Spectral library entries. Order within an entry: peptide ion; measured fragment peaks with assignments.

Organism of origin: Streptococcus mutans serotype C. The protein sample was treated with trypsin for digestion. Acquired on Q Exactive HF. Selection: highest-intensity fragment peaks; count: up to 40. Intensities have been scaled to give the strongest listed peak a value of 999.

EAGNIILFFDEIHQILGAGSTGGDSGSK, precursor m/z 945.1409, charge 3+
240.1336	136	?
285.1550	132	internal GNI
309.1185	290	?
326.1432	190	?
354.1400	434	b4-H2O
355.1211	148	b4-NH3
372.1509	321	b4
378.1975	479	y4
422.2024	207	?
439.2292	156	?
440.2136	260	?
457.2411	196	a5
467.2242	788	b5-H2O
468.2134	359	b5-NH3
485.2341	327	b5
553.2983	185	?
580.3073	136	b6-H2O
581.2959	158	b6-NH3
607.2672	271	y7
652.2946	135	?
708.3137	188	y8
736.3618	205	y16^2
795.3443	140	y9
852.3667	552	y10
917.4143	196	?
923.4044	241	y11
980.4268	999	y12
988.4731	157	y20^2
1030.4989	363	?
1062.0037	243	y21^2
1093.5111	798	y13
1118.5513	278	y22^2
1143.5824	461	?
1175.0963	274	y23^2
1206.5930	501	y14
1256.6667	296	?
1317.6364	219	y15-NH3
1334.6544	338	y15
1369.7434	133	?
1471.7134	501	y16
Probability correct: 0.99